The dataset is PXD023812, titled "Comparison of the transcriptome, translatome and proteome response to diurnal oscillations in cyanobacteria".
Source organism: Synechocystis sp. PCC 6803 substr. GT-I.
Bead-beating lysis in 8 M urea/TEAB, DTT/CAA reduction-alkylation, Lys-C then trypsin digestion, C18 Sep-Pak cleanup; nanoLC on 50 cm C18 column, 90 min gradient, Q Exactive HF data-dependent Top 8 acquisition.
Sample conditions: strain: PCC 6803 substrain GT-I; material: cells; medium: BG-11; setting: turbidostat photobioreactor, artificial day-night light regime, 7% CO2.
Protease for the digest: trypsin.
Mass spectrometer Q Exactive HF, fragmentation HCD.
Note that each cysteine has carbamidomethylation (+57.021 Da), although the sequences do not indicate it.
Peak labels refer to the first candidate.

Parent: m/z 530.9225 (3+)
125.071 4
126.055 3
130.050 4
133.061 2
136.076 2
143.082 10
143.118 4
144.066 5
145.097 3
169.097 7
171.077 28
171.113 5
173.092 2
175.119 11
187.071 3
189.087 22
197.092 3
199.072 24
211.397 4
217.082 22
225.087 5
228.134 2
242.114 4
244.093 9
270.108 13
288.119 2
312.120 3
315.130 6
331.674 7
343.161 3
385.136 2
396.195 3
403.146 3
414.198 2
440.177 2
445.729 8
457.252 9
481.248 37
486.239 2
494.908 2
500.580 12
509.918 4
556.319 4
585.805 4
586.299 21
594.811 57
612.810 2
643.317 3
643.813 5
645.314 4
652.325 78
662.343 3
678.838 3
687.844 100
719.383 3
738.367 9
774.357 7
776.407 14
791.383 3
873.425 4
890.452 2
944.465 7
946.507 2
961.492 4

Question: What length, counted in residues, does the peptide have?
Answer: It has 14 residues.

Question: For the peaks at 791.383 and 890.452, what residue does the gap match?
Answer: With a residue mass of 99.068, valine (V) matches the gap of 99.069.

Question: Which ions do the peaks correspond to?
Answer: y(1) at 175.119, y(5) at 662.343, y(5)^2 at 331.674, y(6) at 791.383, y(6)^2 at 396.195, y(7) at 890.452, y(7)^2 at 445.729, y(8) at 961.492, y(8)^2 at 481.248, y(10)^2 at 594.811, y(11)^2 at 652.325, y(12)^2 at 687.844, y(13)^2 at 738.367, b(2) at 217.082, b(3) at 288.119, b(4) at 403.146, y(5)-NH3 at 645.314, y(6)-NH3 at 774.357, y(7)-NH3 at 873.425, y(8)-NH3 at 944.465, y(10)-H2O^2 at 585.805, y(10)-NH3^2 at 586.299, y(11)-H2O^2 at 643.317, y(11)-NH3^2 at 643.813, y(12)-H2O^2 at 678.838, b(2)-H2O at 199.072, b(3)-H2O at 270.108, b(4)-H2O at 385.136, a(2) at 189.087, internal VA-CO at 143.118, internal TA-CO at 145.097, internal VA at 171.113, internal TA at 173.092, internal AD at 187.071, internal QV at 228.134, internal DQ at 244.093, internal ADQ at 315.130, internal DQV at 343.161, internal ADQV at 414.198

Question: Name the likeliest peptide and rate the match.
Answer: N[Deamidated]TADQVAVEAMRER (99%)

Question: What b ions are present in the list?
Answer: b2, b3 and b4.

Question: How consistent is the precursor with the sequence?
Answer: The theoretical value, m/z 530.9229, yields a relative error of -0.7 ppm.

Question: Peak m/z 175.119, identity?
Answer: The ion observed at m/z 175.119 is y(1). It represents the last residue (R), charge 1+.